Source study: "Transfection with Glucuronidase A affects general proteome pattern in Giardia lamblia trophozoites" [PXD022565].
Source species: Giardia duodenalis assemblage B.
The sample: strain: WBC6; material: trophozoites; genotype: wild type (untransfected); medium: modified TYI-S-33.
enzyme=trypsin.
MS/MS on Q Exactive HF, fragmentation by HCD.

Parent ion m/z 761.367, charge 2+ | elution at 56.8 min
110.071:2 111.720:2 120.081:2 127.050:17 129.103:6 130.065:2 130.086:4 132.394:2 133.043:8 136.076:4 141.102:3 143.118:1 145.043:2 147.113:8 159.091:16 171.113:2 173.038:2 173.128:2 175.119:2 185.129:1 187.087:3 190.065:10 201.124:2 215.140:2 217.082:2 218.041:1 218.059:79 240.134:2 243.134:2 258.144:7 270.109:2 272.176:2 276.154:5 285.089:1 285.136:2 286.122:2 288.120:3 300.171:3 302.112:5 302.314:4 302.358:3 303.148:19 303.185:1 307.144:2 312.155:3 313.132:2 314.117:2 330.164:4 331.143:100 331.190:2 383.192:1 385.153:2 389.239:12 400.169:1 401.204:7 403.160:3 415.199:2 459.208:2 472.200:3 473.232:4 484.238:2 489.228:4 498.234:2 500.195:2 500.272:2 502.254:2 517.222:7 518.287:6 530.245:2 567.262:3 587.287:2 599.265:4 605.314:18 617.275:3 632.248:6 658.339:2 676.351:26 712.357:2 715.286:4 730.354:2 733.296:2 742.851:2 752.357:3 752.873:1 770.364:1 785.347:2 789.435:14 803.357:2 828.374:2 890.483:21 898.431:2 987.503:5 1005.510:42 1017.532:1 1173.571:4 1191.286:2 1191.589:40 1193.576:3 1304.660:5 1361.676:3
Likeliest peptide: C(cam)GLWDTIASELEK
Confidence in the match: 99%
Theoretical neutral mass: 1520.7181 Da; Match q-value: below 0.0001; Order not shown by the fragments: C1-G2
Peak assignments:
129.103 → y1-H2O+
130.086 → y1-NH3+
133.043 → a1+
143.118 → GL-CO internal
147.113 → y1+
159.091 → imm W
171.113 → GL internal
185.129 → IA internal
190.065 → a2+
215.140 → TI internal
217.082 → DT internal
218.059 → b2+
243.134 → EL internal
258.144 → y2-H2O+
270.109 → ASE-H2O internal
272.176 → LW-CO internal
276.154 → y2+
288.120 → ASE internal
300.171 → LW internal
302.112 → WD internal
303.148 → a3+
313.132 → b3-H2O+
330.164 → y6-NH3++
331.143 → b3+
385.153 → WDT-H2O internal
389.239 → y3+
401.204 → DTIA internal
403.160 → WDT internal
415.199 → LWD internal
459.208 → SELE internal
489.228 → a4+
500.272 → y4-H2O+
517.222 → b4+
518.287 → y4+
587.287 → y10-H2O++
605.314 → y5+
632.248 → b5+
658.339 → y6-H2O+
676.351 → y6+
715.286 → b6-H2O+
733.296 → b6+
752.357 → p-H2O++
789.435 → y7+
828.374 → b7-H2O+
890.483 → y8+
987.503 → y9-H2O+
1005.510 → y9+
1173.571 → y10-H2O+
1191.589 → y10+